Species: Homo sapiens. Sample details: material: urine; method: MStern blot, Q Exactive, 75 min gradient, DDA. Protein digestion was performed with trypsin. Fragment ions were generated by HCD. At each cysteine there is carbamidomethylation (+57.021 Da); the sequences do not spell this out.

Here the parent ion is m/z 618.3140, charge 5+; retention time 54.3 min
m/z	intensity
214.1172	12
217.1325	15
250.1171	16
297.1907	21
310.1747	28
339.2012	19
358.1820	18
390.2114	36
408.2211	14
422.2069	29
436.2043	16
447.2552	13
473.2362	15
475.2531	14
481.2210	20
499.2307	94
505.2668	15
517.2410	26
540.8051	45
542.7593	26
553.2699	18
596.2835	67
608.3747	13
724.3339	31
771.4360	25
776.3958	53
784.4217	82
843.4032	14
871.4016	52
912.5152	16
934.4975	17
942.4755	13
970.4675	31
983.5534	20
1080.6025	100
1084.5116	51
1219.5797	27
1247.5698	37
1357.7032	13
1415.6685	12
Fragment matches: 310.1747 -> y(2) +YK; 473.2362 -> y(3) +Y; 784.4217 -> y(6) +PTL; 912.5152 -> y(7) +K; 983.5534 -> y(8) +A; 1080.6025 -> y(9) +P; 540.8051 -> y(9) 2+; 1357.7032 -> y(11) +NY; 776.3958 -> y(20) 3+; 517.2410 -> b(4); 339.2012 -> b(3)-H2O; 499.2307 -> b(4)-H2O; 250.1171 -> b(4)-H2O 2+; 596.2835 -> b(5)-H2O; 1084.5116 -> b(9)-NH3; 542.7593 -> b(9)-NH3 2+; 214.1172 -> VN internal; 297.1907 -> PAK internal; 475.2531 -> PTLY internal; 553.2699 -> PSRPD internal; 608.3747 -> PAKPTL internal
What it could be:
1) EVKCPFPSRPDNGFVNYPAKPTLYYK	90%
Mods: only the fixed ones
Precursor mass error: +0.4 ppm
Share of listed intensity explained: 63%
Bond coverage: 9 of 25